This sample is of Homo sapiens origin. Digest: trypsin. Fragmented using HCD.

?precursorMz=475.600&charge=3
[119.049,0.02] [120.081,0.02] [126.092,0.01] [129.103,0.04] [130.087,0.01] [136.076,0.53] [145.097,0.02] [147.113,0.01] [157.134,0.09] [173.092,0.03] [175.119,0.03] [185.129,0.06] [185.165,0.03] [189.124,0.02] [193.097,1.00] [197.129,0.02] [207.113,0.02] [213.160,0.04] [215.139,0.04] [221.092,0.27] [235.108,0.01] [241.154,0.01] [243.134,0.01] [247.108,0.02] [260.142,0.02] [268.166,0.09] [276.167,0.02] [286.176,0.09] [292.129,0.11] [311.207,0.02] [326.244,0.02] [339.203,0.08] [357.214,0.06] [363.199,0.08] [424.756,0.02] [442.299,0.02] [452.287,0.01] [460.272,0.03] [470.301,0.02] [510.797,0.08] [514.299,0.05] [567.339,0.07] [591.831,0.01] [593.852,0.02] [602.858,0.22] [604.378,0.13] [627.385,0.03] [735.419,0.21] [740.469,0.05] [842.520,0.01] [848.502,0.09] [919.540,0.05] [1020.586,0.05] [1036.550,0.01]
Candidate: GYALTALMKLSTR [tentative]; GYALTAIMKLSTR [tentative]
The I/L forms fit the peaks equally well.
Precursor neutral mass: 1423.778 Da
Fragment ions (best match): 136.076 (Imm-Y) | 145.097 (int(TA-CO)) | 157.134 (int(AL-CO)) | 173.092 (int(TA)) | 175.119 (y1) | 185.129 (int(AL)) | 193.097 (a2) | 197.129 (int(LT-H2O)) | 207.113 (int(YA-CO)) | 215.139 (int(LT)) | 221.092 (b2) | 235.108 (int(YA)) | 260.142 (int(MK)) | 268.166 (int(ALT-H2O)) | 276.167 (y2) | 286.176 (int(ALT)) | 292.129 (b3) | 357.214 (int(ALTA)) | 363.199 (y3) | 424.756 (y7++) | 460.272 (y8++) | 510.797 (y9++) | 567.339 (y10++) | 593.852 (y11-H2O++) | 602.858 (y11++) | 604.378 (y5) | 735.419 (y6) | 848.502 (y7) | 919.540 (y8) | 1020.586 (y9)